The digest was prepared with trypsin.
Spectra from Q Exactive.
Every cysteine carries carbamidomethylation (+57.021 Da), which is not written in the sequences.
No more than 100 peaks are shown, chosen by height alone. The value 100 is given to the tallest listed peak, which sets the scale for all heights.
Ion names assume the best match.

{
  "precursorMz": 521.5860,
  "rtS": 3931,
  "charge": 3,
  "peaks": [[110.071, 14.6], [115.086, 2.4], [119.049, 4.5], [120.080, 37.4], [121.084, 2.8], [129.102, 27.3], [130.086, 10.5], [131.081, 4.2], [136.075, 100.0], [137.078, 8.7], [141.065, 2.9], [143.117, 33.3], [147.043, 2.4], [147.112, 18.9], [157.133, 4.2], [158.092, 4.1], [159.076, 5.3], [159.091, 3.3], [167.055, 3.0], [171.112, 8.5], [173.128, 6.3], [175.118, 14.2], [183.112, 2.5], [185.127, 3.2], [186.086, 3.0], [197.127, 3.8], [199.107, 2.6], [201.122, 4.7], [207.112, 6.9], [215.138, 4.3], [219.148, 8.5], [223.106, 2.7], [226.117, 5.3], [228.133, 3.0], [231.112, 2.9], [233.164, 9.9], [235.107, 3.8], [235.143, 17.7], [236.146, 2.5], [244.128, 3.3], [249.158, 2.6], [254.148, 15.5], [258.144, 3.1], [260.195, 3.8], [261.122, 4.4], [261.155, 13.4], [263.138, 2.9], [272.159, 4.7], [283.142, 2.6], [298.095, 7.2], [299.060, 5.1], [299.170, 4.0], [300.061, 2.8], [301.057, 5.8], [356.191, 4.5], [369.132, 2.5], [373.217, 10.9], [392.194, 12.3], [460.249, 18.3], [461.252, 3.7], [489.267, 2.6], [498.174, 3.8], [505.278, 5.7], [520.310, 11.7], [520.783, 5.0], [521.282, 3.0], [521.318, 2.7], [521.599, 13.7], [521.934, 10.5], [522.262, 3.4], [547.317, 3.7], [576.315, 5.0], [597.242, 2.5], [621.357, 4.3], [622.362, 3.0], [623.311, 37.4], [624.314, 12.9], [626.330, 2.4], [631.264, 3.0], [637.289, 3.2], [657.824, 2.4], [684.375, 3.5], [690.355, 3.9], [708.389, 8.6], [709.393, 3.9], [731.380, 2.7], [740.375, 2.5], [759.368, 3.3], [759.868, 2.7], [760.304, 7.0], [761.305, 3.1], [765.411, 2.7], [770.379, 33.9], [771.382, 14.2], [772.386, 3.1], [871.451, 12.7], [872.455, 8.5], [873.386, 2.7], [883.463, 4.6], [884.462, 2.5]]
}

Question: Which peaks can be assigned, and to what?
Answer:
110.071 → imm(H)
129.102 → y1-H2O
130.086 → y1-NH3
131.081 → y2²⁺
136.075 → imm(Y)
137.078 → imm(Y) isotope
147.112 → y1
235.143 → a2
236.146 → a2 isotope
244.128 → y2-NH3
261.155 → y2
263.138 → b2
299.170 → int. LNA
369.132 → int. CHA
392.194 → y3
498.174 → int. CHAE
505.278 → y4
576.315 → y5
631.264 → b5
690.355 → y6
760.304 → b6
761.305 → b6 isotope
873.386 → b7

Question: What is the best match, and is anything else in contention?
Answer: YVCHAELNAIMNK
Assignment confidence: high, 99%

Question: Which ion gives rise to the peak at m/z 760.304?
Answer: m/z 760.304 is labelled b6, which refers to the first 6 residues (YVCHAE), charge 1+.